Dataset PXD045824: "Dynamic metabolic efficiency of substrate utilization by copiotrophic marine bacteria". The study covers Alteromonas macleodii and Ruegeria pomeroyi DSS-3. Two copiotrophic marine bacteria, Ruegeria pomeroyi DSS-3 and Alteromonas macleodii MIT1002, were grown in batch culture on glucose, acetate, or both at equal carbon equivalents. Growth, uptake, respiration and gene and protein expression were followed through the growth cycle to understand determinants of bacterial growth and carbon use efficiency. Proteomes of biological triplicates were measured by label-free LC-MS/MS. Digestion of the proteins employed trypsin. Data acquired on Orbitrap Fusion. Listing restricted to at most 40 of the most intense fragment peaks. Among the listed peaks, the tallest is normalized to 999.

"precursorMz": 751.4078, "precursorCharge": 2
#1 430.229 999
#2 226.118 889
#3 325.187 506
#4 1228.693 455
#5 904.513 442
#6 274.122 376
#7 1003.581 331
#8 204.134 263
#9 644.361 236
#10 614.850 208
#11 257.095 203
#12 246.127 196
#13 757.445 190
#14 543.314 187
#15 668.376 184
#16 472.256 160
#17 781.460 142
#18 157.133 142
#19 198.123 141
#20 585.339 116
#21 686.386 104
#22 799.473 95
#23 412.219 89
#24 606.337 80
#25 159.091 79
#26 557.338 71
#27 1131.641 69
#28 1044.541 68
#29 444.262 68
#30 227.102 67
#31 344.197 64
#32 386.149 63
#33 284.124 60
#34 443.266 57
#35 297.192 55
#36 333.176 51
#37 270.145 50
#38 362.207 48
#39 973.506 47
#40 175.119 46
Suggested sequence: LC[+57.0215]PQVFLTLPEGK
Reliability: 0.99
Mods: carbamidomethylation on C2
Chemical formula: C69H112N16O19S
Error: +0.0 ppm
Share of listed intensity explained: 83%
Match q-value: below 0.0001
Taxon: Ruegeria pomeroyi
Peaks accounted for: 198.123 int. PQ-CO, 204.134 y2, 226.118 int. PQ, 227.102 int. PE, 246.127 a2, 274.122 b2, 284.124 int. PEG, 325.187 int. PQV, 333.176 y3, 344.197 int. FLT-H2O, 362.207 int. FLT, 386.149 int. C[+57.0215]PQ, 412.219 y4-H2O, 430.229 y4, 472.256 int. PQVF, 543.314 y5, 585.339 int. PQVFL, 606.337 y11-NH3(2+), 614.850 y11(2+), 644.361 y6, 686.386 int. PQVFLT, 757.445 y7, 904.513 y8, 1003.581 y9, 1131.641 y10, 1228.693 y11